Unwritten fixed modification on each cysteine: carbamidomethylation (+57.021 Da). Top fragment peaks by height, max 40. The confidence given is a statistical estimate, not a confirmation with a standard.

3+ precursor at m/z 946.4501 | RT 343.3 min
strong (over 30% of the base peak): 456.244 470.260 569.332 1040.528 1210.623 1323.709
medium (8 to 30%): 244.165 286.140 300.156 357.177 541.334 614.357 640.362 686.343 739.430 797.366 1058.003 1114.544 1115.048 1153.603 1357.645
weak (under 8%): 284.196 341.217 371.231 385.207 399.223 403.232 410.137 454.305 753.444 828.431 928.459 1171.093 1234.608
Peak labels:
403.232,y3 +IDR
686.343,y6 +PAD
928.459,y8 +EI
1357.645,y12
1058.003,y19 2+
1114.544,y20 2+ +I
1171.093,y21 2+ +I
410.137,b3 +MDY
286.140,y5-H2O 2+
1115.048,y20 2+ isotope
Leading candidate: MDYSIINEGDLTKPCTAEIPADIDR [90%]
Molecular formula: C120H193N31O44S2
Calculated mass: 2836.3259 Da
Mass error: +0.9 ppm
Matched intensity: 17%
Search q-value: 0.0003
Measured neutral mass: 2836.328 Da
Order not fixed by the main ion series: M1-Y3, N7-K13, P14-A17, E18-I19, P20-D22, I23-R25
Likely co-fragmented peptide: IADVAVIGIPDVDAGELPK (2+, m/z 946.52): y2 244.165, b3 300.156, b4 399.223, b5 470.260, b6 569.332, b8 739.430, y10 1040.528, y11 1153.603, y12 1210.623, y13 1323.709

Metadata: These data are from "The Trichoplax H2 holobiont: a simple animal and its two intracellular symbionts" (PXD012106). Organism: Trichoplax sp. H2. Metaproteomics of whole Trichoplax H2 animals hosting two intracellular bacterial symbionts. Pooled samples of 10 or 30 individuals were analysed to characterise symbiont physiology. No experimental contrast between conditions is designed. Conditions of this sample: material: whole animals. Cleaved with trypsin. How were the spectra acquired? On Q Exactive, using HCD.